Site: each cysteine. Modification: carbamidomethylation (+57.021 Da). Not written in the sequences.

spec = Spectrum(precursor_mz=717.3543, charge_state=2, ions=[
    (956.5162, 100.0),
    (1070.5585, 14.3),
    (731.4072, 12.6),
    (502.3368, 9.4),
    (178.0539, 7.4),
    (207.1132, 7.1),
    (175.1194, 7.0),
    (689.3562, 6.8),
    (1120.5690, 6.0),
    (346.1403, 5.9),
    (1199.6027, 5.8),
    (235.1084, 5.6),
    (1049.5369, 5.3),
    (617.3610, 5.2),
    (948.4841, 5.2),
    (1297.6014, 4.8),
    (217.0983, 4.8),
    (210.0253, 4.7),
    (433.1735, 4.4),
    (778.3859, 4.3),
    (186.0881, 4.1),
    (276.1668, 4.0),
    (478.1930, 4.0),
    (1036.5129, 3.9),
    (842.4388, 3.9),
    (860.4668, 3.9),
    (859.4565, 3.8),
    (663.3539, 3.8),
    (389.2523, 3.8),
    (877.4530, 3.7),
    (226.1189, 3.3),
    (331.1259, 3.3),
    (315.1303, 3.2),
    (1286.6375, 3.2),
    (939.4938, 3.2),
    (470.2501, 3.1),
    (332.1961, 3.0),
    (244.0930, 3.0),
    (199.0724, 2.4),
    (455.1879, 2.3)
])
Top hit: FSENPQNDLLTR
How sure: firm, 99%
Molecular formula: C61H96N18O22; Theoretical neutral mass: 1432.6947 Da; Matched intensity: 75%; Bonds covered: 11 of 11; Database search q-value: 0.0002; Order not shown by the fragments: none
Matched peaks:
- y1 +R, 175.1194
- y2 +T, 276.1668
- y3 +L, 389.2523
- y4 +L, 502.3368
- y5 +D, 617.3610
- y6 +N, 731.4072
- y7 +Q, 859.4565
- y8 +P, 956.5162
- y9 +N, 1070.5585
- y10 +E, 1199.6027
- y11 +S, 1286.6375
- b2 +FS, 235.1084
- b4 +EN, 478.1930
- y7-NH3, 842.4388
- y8-NH3, 939.4938
- y8-NH3++, 470.2501
- b2-H2O, 217.0983
- b3-H2O, 346.1403
- a2, 207.1132
- PQ internal, 226.1189
- EN internal, 244.0930
- SEN internal, 331.1259
- PQND internal, 455.1879
- y7 isotope, 860.4668

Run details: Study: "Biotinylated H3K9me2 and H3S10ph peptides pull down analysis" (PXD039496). Biological source: Mus musculus. Proteolysis: trypsin. The instrument in this experiment was Orbitrap Fusion Lumos. Multiply charged fragments may be listed at their singly charged m/z, since the data were charge-deconvoluted.